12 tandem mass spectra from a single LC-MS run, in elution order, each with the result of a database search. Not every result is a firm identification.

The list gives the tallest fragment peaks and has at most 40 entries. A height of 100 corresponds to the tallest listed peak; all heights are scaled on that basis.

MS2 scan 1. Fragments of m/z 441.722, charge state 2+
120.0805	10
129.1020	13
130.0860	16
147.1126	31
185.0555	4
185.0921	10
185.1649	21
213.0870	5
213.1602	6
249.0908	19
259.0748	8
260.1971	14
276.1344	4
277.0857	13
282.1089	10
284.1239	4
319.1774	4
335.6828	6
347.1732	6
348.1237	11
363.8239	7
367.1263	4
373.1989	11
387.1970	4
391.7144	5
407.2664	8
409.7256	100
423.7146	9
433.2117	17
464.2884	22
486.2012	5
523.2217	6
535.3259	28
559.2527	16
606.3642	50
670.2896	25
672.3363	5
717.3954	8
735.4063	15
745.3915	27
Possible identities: {"M[Oxidation]EAAGFIK": "99%"}
Fragment assignments:
120.0805  immonium F
129.1020  y1-H2O
130.0860  y1-NH3
147.1126  y1
213.0870  b2-CH4SO
249.0908  a2
259.0748  b2-H2O
260.1971  y2
276.1344  internal-AGF
277.0857  b2
284.1239  b3-CH4SO
347.1732  internal-AAGF
348.1237  b3
407.2664  y3
409.7256  parent-CH4SO^2
433.2117  parent-NH3^2
464.2884  y4
535.3259  y5
559.2527  b6-CH4SO
606.3642  y6
672.3363  b7-CH4SO
717.3954  y7-H2O
735.4063  y7

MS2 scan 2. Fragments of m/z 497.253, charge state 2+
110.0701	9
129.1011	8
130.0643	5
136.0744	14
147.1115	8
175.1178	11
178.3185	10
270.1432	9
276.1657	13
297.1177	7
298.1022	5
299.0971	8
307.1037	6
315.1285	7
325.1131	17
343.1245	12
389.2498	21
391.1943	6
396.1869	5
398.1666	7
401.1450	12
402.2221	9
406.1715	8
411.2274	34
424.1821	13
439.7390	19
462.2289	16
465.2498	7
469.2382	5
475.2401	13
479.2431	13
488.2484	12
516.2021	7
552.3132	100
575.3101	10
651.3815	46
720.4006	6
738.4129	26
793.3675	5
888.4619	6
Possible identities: {"DGT[Dehydrated]SVYITR": "65%", "D[Dehydrated]GTSVYITR": "15%", "DGTS[Dehydrated]VYITR": "5%"}
Localization is not certain.
Fragment assignments for the first candidate:
136.0744  immonium Y
175.1178  y1
270.1432  internal-T[Dehydrated]SV
276.1657  y2
315.1285  a4
325.1131  b4-H2O
343.1245  b4
389.2498  y3
402.2221  y7-H2O^2
411.2274  y7^2
424.1821  b5-H2O
439.7390  y8^2
488.2484  parent-H2O^2
552.3132  y4
651.3815  y5
720.4006  y6-H2O
738.4129  y6

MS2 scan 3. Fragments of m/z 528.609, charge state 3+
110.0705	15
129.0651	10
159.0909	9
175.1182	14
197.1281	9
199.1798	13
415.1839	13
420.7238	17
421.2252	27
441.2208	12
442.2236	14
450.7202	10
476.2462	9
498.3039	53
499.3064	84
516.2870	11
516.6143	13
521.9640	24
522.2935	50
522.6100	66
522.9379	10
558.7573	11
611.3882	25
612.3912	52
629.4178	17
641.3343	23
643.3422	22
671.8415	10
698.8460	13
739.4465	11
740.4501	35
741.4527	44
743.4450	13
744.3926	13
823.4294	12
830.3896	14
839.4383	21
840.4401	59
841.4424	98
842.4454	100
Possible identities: {"QILLHEGNTSGWTK": "45%"}
Fragment assignments:
110.0705  immonium H
159.0909  immonium W
522.6100  parent-H2O^3
522.9379  parent-NH3^3
558.7573  y10^2
671.8415  y12^2

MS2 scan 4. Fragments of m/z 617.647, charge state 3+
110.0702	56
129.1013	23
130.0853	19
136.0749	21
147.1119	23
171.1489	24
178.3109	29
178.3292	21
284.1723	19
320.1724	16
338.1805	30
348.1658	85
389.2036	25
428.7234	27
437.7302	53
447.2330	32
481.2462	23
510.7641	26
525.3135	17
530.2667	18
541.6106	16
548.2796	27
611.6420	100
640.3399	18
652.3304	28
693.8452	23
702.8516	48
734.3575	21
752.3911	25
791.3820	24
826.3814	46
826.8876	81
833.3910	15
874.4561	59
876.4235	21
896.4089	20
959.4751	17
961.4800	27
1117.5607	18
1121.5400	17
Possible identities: {"[Glu->pyro-Glu]-EVHVTWGVSPHDLQHK": "75%"}
Fragment assignments:
110.0702  immonium H
129.1013  y1-H2O
130.0853  y1-NH3
147.1119  y1
284.1723  y2
320.1724  a3
338.1805  internal-HVT
348.1658  b3
389.2036  y6^2
428.7234  y7-H2O^2
437.7302  y7^2
447.2330  b4
481.2462  y8^2
525.3135  y4
530.2667  b5-H2O
548.2796  b5
611.6420  parent-H2O^3
640.3399  y5
652.3304  y11^2
693.8452  y12-H2O^2
702.8516  y12^2
734.3575  b6
752.3911  y13^2
791.3820  b7
874.4561  y7
959.4751  b9-H2O
961.4800  y8
1117.5607  y10

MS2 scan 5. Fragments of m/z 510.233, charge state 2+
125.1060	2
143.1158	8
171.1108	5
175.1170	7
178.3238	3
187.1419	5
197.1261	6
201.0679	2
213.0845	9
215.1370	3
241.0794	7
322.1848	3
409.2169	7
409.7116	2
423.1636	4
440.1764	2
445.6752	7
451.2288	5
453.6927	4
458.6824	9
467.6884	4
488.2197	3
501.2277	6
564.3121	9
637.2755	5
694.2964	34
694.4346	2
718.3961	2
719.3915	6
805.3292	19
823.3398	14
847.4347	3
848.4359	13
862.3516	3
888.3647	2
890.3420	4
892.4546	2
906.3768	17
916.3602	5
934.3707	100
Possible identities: {"LT[Dehydrated]EGC[Nethylmaleimide]SFR": "80%", "LTE[Dehydrated]GC[Nethylmaleimide]SFR": "5%"}
Localization is not certain.
Fragment assignments for the first candidate:
175.1170  y1
197.1261  b2
322.1848  y2
409.2169  y3
453.6927  y7^2
501.2277  parent-H2O^2
637.2755  y4
694.2964  y5
805.3292  y6-H2O
823.3398  y6
888.3647  y7-H2O
906.3768  y7

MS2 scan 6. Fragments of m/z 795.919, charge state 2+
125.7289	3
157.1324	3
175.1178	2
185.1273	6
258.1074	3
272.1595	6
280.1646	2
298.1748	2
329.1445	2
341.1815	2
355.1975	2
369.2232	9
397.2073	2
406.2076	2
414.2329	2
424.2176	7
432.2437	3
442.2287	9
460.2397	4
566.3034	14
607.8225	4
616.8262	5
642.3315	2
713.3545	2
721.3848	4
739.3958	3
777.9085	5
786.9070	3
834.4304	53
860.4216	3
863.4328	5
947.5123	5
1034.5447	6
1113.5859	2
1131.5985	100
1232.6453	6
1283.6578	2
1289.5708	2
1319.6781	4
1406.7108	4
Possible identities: {"LASSTPSLPSSTSLSR": "99%"}
Fragment assignments:
157.1324  a2
175.1178  y1
185.1273  b2
272.1595  b3
280.1646  internal-PSL-H2O
298.1748  internal-PSL
341.1815  b4-H2O
432.2437  a5
442.2287  b5-H2O
460.2397  b5
566.3034  y11^2
607.8225  y12-H2O^2
616.8262  y12^2
739.3958  b8-H2O
786.9070  parent-H2O^2
834.4304  y8
947.5123  y9
1034.5447  y10
1113.5859  y11-H2O
1131.5985  y11
1232.6453  y12
1319.6781  y13
1406.7108  y14

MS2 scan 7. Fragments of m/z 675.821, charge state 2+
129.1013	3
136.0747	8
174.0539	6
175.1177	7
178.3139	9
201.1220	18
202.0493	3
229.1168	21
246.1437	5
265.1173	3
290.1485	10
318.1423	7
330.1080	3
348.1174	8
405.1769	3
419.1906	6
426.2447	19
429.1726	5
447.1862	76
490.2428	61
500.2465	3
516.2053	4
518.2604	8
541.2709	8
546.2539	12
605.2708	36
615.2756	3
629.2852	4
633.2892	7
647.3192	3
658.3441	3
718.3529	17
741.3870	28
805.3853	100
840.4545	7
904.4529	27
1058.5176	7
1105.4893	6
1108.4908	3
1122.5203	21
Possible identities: {"VEW[Dioxidation]VSIDPAM[Oxidation]R": "85%"}
Fragment assignments:
175.1177  y1
201.1220  a2
229.1168  b2
290.1485  internal-W[Dioxidation]V-CO
318.1423  internal-W[Dioxidation]V
330.1080  internal-EW[Dioxidation]-H2O
348.1174  internal-EW[Dioxidation]
405.1769  internal-W[Dioxidation]VS
419.1906  a3
426.2447  y4-CH4SO
429.1726  b3-H2O
447.1862  b3
490.2428  y4
518.2604  a4
541.2709  y5-CH4SO
546.2539  b4
605.2708  y5
615.2756  b5-H2O
633.2892  b5
718.3529  y6
741.3870  y7-CH4SO
805.3853  y7
840.4545  y8-CH4SO
904.4529  y8
1058.5176  y9-CH4SO
1105.4893  y9-NH3
1122.5203  y9

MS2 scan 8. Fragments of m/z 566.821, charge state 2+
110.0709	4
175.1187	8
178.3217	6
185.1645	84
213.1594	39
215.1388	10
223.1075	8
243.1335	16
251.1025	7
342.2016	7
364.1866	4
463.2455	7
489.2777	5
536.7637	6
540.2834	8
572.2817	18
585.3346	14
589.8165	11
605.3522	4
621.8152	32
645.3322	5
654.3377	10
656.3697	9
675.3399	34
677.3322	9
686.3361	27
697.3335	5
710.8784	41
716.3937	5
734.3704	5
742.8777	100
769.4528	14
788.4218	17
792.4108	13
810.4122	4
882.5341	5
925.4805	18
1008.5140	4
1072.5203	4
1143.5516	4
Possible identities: {"SYILAPAELR": "90%"}
Fragment assignments:
175.1187  y1
223.1075  a2
251.1025  b2
364.1866  b3
585.3346  y5
656.3697  y6
716.3937  b7
769.4528  y7
882.5341  y8

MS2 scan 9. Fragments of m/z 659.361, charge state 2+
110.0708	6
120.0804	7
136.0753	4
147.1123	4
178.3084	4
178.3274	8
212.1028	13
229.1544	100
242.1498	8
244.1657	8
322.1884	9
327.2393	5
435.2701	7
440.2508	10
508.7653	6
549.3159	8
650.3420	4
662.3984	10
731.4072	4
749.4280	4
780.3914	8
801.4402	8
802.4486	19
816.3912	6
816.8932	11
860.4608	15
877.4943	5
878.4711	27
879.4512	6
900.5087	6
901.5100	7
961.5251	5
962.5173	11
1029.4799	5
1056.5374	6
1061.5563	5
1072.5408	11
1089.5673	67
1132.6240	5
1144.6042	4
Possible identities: {"AIHINLSQ[Deamidated]PNPI": "50%", "AIHINLSQ[Deamidated]PNPL": "50%"}
Mass alone cannot separate the I and L versions.
Fragment assignments for the first candidate:
110.0708  immonium H
212.1028  internal-PN
229.1544  y2
322.1884  b3
435.2701  b4
440.2508  y4
549.3159  b5
662.3984  b6
749.4280  b7
860.4608  b8-H2O
878.4711  b8
1072.5408  b10-NH3
1089.5673  b10

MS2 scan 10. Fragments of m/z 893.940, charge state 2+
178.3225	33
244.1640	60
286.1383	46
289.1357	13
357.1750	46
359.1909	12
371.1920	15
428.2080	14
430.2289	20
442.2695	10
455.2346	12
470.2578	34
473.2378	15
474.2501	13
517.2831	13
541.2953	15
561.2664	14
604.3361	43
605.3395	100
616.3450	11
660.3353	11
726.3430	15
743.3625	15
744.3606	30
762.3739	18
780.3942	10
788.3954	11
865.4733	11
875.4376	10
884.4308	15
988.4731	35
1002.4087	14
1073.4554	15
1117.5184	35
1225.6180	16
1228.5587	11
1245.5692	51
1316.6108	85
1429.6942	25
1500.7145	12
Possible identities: {"ADVALAQEAEQVMADPK as its M+1 isotope": "99%"}
Fragment assignments:
244.1640  y2
286.1383  b3
357.1750  b4
359.1909  y3
430.2289  y4
470.2578  b5
541.2953  b6
561.2664  y5
660.3353  y6
788.3954  y7
884.4308  parent-H2O^2
988.4731  y9
1117.5184  y10
1228.5587  y11-NH3
1245.5692  y11
1316.6108  y12
1429.6942  y13
1500.7145  y14

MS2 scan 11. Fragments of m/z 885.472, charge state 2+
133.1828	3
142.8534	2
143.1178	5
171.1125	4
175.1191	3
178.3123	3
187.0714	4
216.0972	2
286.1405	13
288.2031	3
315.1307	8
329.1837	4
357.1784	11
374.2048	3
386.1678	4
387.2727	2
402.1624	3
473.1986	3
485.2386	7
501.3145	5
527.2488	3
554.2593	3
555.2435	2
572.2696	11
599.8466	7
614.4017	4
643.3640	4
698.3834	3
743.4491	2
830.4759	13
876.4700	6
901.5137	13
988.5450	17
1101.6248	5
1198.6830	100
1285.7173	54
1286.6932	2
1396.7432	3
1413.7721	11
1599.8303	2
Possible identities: {"AVDAQSPLSASELNVLR": "99%"}
Fragment assignments:
143.1178  a2
171.1125  b2
175.1191  y1
187.0714  internal-DA
216.0972  internal-QS
286.1405  b3
288.2031  y2
315.1307  internal-DAQ
329.1837  a4
357.1784  b4
387.2727  y3
402.1624  internal-DAQS
485.2386  b5
501.3145  y4
554.2593  b6-H2O
555.2435  b6-NH3
572.2696  b6
599.8466  y11^2
614.4017  y5
643.3640  y12^2
698.3834  y13-H2O^2
743.4491  y6
830.4759  y7
876.4700  parent-H2O^2
901.5137  y8
988.5450  y9
1101.6248  y10
1198.6830  y11
1285.7173  y12
1396.7432  y13-NH3
1413.7721  y13
1599.8303  y15

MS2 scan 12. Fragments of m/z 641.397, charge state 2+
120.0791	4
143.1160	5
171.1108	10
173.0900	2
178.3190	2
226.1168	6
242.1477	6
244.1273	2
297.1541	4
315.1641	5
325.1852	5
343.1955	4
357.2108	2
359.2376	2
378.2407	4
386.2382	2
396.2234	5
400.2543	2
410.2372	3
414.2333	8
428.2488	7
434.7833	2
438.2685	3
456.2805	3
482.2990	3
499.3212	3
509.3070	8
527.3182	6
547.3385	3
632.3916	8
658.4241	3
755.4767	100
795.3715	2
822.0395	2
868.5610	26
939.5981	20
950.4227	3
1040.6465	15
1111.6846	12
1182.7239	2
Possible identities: {"VAATALPSLVLAR": "99%"}
Fragment assignments:
143.1160  a2
171.1108  b2
173.0900  internal-AT
226.1168  internal-AAT-H2O
242.1477  b3
244.1273  internal-AAT
315.1641  internal-AATA
325.1852  b4-H2O
343.1955  b4
357.2108  internal-ATAL
359.2376  y3
378.2407  y7^2
386.2382  a5
396.2234  b5-H2O
414.2333  b5
434.7833  y8^2
499.3212  a6
509.3070  b6-H2O
527.3182  b6
547.3385  y11-H2O^2
632.3916  parent-H2O^2
658.4241  y6
755.4767  y7
868.5610  y8
939.5981  y9
1040.6465  y10
1111.6846  y11
1182.7239  y12

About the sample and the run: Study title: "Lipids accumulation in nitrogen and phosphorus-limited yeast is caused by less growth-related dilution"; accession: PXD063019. Organisms in this study: Yarrowia lipolytica and Rhodotorula toruloides. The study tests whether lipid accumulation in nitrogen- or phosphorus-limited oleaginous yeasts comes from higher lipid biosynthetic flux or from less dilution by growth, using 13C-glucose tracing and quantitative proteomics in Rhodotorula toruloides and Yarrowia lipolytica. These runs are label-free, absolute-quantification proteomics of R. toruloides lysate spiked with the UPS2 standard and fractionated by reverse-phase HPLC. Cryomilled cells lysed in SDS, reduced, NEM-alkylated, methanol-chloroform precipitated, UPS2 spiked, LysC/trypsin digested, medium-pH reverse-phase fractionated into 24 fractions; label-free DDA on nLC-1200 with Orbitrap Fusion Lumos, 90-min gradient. Sample conditions: strain: IFO0880; material: cells; method: label-free data-dependent acquisition, Orbitrap Fusion Lumos. Digestion was done with trypsin. These are HCD spectra.